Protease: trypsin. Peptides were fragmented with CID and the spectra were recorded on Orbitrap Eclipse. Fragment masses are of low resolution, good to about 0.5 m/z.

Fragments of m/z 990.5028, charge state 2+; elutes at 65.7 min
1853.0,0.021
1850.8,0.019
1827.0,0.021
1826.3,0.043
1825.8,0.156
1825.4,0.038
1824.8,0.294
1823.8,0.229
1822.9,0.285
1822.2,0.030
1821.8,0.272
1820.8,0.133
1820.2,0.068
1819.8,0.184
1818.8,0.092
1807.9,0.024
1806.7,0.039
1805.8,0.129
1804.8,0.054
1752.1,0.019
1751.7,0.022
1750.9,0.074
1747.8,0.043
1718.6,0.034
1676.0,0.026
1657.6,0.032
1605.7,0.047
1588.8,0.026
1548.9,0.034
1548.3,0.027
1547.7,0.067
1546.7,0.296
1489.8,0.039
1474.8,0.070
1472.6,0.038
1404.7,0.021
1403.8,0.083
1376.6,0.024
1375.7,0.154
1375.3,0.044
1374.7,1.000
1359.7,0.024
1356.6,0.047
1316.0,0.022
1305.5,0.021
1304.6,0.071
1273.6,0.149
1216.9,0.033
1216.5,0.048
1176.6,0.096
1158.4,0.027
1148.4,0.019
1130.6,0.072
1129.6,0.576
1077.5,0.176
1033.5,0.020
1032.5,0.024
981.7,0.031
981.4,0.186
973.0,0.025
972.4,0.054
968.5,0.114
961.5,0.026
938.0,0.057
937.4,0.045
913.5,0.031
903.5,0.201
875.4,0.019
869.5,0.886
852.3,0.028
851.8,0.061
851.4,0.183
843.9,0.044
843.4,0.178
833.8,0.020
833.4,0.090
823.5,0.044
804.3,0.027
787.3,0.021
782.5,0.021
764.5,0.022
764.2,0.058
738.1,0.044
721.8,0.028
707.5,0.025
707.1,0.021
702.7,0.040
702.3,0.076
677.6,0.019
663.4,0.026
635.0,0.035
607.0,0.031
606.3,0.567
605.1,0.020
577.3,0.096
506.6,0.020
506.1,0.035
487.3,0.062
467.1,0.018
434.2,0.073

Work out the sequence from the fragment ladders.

With m/z 990.5028 and charge 2+, the precursor has a neutral mass of 1978.991 Da.

Reading the y ions from the C-terminus, with water plus a proton (19.018) as the start:
y ion 506.1: +487.1 = a gap, left open
y ion 577.3: +71.2 = A
y ion 804.3: +227.0 = a gap that fits A + R, or L/I + N, or Q + V (order open)
y ion 903.5: +99.2 = V
y ion 1032.5: +129.0 = E
y ion 1129.6: +97.1 = P
y ion 1273.6: +144.0 = a gap that fits G + S (order open)
y ion 1374.7: +101.1 = T
y ion 1489.8: +115.1 = D
y ion 1546.7: +56.9 = G
From the last y ion to the intact peptide (MH+): 433.3 = E with the terminal +304.21

From the N-terminus, the b series, with one proton (1.007) as its origin:
b1 434.2: +433.2 = E with the terminal +304.21
b3 606.3: +172.1 = a gap that fits A + T, or D + G (order open)
b ion 851.4: +245.1 = a gap that fits M + N (order open)
b ion 1077.5: +226.1 = a gap that fits E + P, or L/I + L/I (order open)
b ion 1176.6: +99.1 = V
b ion 1304.6: +128.0 = Q
b ion 1403.8: +99.2 = V
b ion 1474.8: +71.0 = A
b ion 1605.7: +130.9 = M
b ion 1805.8: +200.1 = a gap that fits A + E, or L/I + S, or T + V (order open)
Difference between MH+ less water and the last b ion: 156.2 = R

Putting the steps together: (tmtpro)-EGDT{144.0}PEVQVAM{200.1}R. This is not a full sequence.

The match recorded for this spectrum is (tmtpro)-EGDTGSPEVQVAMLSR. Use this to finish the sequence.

Gap 144.0 -> GS (144.053)
Gap 200.1 -> LS (200.116)
The whole peptide comes to 1978.995 Da, against 1978.991 measured.

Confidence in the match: high
Fragment annotation:
* 1374.7 = y13
* 1129.6 = y10
* 606.3 = b3
* 1546.7 = y15
* 903.5 = y8
* 981.4 = prec-H2O^2+
* 851.4 = b6
* 1077.5 = b8
* 1273.6 = y12
* 1805.8 = b15
* 577.3 = y5
* 1176.6 = b9
* 833.4 = b6-H2O
* 1403.8 = b11
* 434.2 = b1
* 1130.6 = y10 isotope
* 1304.6 = b10
* 1474.8 = b12
* 1547.7 = y15 isotope
* 1605.7 = b13
* 1356.6 = y13-H2O
* 823.5 = a6
* 1806.7 = b15 isotope
* 1489.8 = y14
* 506.1 = y4
* 804.3 = y7
* 1588.8 = b13-NH3
* 1032.5 = y9
* 787.3 = y7-NH3
* 1305.5 = b10 isotope
* 1404.7 = b11 isotope
* 1033.5 = y9 isotope